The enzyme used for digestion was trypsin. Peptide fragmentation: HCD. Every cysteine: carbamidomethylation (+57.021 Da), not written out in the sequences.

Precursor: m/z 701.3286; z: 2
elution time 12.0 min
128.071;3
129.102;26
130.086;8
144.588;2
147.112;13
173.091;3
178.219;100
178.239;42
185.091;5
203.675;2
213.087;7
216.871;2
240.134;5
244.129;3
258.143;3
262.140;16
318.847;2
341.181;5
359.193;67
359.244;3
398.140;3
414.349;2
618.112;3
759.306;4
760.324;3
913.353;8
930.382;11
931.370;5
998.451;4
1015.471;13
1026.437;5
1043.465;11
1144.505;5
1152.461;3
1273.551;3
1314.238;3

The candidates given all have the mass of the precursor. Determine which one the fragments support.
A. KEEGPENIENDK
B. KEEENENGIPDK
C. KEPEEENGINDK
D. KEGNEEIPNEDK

B: KEEENENGIPDK. b and y ions matched in the spectrum: 6 for A, 10 for B, 5 for C and 5 for D.

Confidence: 0.99
Fragment annotation:
y1 147.112
y2 262.140
y3 359.193
y9 1015.471
y10 1144.505
y11 1273.551
b2 258.143
b6 759.306
b8 930.382
b9 1043.465
y1-H2O 129.102
y1-NH3 130.086
y2-H2O 244.129
y3-H2O 341.181
y9-NH3 998.451
b2-H2O 240.134
b8-NH3 913.353
b9-NH3 1026.437
PD-CO internal 185.091
PD internal 213.087